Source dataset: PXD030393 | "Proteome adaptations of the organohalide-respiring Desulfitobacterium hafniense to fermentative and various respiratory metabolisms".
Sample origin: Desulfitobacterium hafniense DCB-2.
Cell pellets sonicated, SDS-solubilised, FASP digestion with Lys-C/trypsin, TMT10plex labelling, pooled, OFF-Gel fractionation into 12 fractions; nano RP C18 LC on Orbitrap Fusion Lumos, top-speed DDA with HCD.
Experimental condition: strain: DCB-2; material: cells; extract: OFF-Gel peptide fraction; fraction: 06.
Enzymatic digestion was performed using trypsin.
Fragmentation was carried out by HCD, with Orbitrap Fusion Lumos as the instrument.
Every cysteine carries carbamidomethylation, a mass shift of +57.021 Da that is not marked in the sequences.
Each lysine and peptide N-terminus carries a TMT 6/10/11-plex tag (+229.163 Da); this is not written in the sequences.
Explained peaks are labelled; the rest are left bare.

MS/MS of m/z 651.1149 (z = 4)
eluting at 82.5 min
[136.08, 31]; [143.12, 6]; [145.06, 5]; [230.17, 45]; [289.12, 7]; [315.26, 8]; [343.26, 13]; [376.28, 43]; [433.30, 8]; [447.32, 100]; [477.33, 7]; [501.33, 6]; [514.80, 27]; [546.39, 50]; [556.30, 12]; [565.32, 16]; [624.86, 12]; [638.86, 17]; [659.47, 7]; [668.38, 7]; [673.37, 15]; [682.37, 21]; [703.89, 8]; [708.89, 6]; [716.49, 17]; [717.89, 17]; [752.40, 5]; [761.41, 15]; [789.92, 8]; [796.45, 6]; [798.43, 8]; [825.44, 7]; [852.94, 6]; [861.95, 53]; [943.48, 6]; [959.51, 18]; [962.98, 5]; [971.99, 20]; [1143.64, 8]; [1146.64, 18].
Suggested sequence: unknown
Precursor neutral mass: 2600.430 Da